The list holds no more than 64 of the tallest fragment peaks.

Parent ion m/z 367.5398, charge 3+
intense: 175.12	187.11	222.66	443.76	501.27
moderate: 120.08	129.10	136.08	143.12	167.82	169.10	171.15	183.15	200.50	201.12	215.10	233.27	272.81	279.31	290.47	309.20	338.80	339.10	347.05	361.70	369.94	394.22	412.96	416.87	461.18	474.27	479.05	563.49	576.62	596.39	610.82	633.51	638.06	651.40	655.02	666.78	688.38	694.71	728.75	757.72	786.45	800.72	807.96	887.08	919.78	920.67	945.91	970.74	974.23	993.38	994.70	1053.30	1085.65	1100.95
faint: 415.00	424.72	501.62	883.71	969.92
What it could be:
#1 VDVVEDIRR, 0.99
Modifications: none; Elemental formula: C46H81N15O16; Precursor mass error: -0.9 ppm; Matched intensity: 39%; Bond coverage: 6 of 8; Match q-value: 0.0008; Order not shown by the fragments: E5-D6, I7-R8
Peak labels: {"y1": 175.12, "a2": 187.11, "b2": 215.10, "y3^2": 222.66, "y6^2": 394.22, "y7^2": 443.76, "y8^2": 501.27, "y5": 688.38}

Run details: The sample is from Chlamydomonas reinhardtii. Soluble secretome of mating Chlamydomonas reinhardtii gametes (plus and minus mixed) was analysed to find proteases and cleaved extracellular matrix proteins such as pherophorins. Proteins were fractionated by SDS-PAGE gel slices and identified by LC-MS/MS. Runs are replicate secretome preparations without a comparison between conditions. Recorded for this sample: material: soluble secretome of mating gametes; extract: SDS-PAGE gel slice, tryptic digest. Digestion protease: trypsin. The mass spectrometer was Orbitrap Fusion.